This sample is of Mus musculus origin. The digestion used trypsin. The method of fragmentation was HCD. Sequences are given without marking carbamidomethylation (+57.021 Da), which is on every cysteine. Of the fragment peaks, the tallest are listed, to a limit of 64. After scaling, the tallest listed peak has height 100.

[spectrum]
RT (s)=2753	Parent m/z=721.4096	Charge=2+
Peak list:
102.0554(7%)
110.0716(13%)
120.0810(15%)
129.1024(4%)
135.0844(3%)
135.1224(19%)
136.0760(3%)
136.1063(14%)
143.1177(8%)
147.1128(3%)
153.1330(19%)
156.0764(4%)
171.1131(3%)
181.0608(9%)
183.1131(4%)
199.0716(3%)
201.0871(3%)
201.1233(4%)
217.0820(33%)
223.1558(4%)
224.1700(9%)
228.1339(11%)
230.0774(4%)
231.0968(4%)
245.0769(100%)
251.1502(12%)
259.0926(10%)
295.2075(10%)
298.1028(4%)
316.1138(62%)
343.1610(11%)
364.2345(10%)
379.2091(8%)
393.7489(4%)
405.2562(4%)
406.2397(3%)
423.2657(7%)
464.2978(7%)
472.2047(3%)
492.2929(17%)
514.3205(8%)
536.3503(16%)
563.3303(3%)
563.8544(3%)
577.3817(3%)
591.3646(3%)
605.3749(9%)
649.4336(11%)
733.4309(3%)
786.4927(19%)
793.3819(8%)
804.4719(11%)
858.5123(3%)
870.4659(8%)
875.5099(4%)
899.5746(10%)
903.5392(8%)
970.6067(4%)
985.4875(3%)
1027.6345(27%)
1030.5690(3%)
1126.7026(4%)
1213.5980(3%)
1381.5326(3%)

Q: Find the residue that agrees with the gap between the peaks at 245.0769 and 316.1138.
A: The difference is 71.0369, which corresponds to alanine (A), residue mass 71.0371.

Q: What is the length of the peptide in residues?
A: It contains 14 residues.

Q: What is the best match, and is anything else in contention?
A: DEAVGALHLIQAAK[Label:13C(6)]
Confidence: 0.99

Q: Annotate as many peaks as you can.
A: [(245.08, "b2"), (316.11, "b3"), (217.08, "a2"), (1027.63, "y10"), (786.49, "y7"), (135.12, "y1-H2O"), (153.13, "y1"), (492.29, "internal HLIQ"), (536.35, "y5"), (136.11, "y1-NH3"), (110.07, "imm(H)"), (251.15, "internal LH"), (649.43, "y6"), (228.13, "internal AVG"), (364.23, "internal LHL"), (899.57, "y8"), (295.21, "y3"), (224.17, "y2"), (793.38, "b8"), (143.12, "internal AV-CO"), (514.32, "y10^2+"), (379.21, "internal GALH"), (102.06, "imm(E)"), (423.27, "y4"), (405.26, "y4-H2O"), (1126.70, "y11"), (393.75, "y7^2+"), (223.16, "internal LH-CO"), (970.61, "y9"), (298.10, "b3-H2O"), (472.20, "b5"), (171.11, "internal AV"), (406.24, "y4-NH3"), (563.85, "y11^2+"), (201.09, "internal EA")]

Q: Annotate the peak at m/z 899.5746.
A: The ion y8 accounts for m/z 899.5746: the last 8 residues (LHLIQAAK), charge 1+.

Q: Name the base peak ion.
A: The ion b2 accounts for m/z 245.0769: the first 2 residues (DE), charge 1+.

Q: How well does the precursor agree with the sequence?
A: Calculated m/z: 721.4089; error: +1.0 ppm.